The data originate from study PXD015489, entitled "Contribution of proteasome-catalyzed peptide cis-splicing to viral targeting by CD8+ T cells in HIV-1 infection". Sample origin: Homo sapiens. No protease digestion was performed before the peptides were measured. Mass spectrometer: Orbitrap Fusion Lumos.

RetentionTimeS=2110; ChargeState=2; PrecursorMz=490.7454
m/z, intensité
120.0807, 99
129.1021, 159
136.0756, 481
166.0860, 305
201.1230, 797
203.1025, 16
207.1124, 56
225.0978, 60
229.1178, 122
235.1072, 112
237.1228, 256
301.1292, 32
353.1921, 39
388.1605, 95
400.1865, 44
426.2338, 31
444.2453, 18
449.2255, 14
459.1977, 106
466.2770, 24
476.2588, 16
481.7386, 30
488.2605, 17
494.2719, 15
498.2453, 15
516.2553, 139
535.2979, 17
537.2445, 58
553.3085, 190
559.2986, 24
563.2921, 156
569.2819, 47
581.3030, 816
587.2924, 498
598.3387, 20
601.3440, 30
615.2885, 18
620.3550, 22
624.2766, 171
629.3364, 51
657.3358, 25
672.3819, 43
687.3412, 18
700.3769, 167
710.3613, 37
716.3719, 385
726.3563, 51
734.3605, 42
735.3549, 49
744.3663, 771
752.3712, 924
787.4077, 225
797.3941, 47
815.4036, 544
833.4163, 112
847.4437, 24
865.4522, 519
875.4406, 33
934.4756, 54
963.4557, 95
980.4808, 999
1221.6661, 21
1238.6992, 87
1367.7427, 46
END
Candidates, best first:
- DIKSHYAF (secure, 99%)
PTMs: none
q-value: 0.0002
From protein: Calcium and integrin-binding protein 1 (CIB1, Q99828)
Position in protein: 105-112
Taxon: Homo sapiens
Neutral mass: 979.476 Da
Stretches of unproven order: none
Peaks accounted for: 120.0807 (Imm-F); 136.0756 (Imm-Y); 166.0860 (y1); 201.1230 (a2); 207.1124 (int. YA-CO); 225.0978 (int. SH); 229.1178 (b2); 235.1072 (int. YA); 237.1228 (y2); 301.1292 (int. HY); 353.1921 (int. KSH); 388.1605 (int. SHY); 400.1865 (y3); 426.2338 (b4-H2O); 444.2453 (b4); 459.1977 (int. SHYA); 466.2770 (int. IKSH); 481.7386 (p-H2O 2+); 516.2553 (int. KSHY); 537.2445 (y4); 553.3085 (a5); 563.2921 (b5-H2O); 581.3030 (b5); 624.2766 (y5); 716.3719 (a6); 726.3563 (b6-H2O); 734.3605 (y6-H2O); 744.3663 (b6); 752.3712 (y6); 787.4077 (a7); 797.3941 (b7-H2O); 815.4036 (b7); 847.4437 (y7-H2O); 865.4522 (y7); 980.4808 (p)